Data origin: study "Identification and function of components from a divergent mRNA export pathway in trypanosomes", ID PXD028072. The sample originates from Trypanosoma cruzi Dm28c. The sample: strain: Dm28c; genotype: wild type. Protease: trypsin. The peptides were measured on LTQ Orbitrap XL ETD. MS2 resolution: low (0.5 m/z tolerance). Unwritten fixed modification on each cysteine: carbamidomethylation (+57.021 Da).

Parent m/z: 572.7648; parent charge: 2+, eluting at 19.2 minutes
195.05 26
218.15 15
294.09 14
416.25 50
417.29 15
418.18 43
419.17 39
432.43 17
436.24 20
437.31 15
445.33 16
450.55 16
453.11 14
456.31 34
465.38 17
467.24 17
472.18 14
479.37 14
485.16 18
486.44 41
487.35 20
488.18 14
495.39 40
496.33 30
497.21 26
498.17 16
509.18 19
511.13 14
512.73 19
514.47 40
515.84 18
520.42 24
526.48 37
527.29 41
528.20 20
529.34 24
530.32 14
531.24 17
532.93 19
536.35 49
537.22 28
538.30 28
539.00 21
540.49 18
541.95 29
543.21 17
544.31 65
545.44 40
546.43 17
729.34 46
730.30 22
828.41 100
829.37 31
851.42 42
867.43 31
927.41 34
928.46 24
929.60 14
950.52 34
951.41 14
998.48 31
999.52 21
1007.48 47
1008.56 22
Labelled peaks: 218.15 [y2 +AK], 416.25 [y4 +VV], 531.24 [y5 +D], 851.42 [y7 +CC], 950.52 [y8 +V], 1007.48 [y9 +G], 195.05 [b2 +HG], 294.09 [b3 +V], 729.34 [b6 +CCD], 828.41 [b7 +V], 927.41 [b8 +V], 998.48 [b9 +A], 436.24 [b4-18], 417.29 [y4 M+1], 730.30 [b6 M+1], 829.37 [b7 M+1], 928.46 [b8 M+1], 951.41 [y8 M+1], 999.52 [b9 M+1], 1008.56 [y9 M+1]
Proposed sequence: HGVCCDVVAK
P(correct): 99%
Mods: only the fixed ones | Elemental formula: C46H77N15O15S2 | Theoretical neutral mass: 1143.5165 Da | Intensity explained: 36% | Bond coverage: 8 of 9 | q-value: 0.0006 | Precursor neutral mass: 1143.515 Da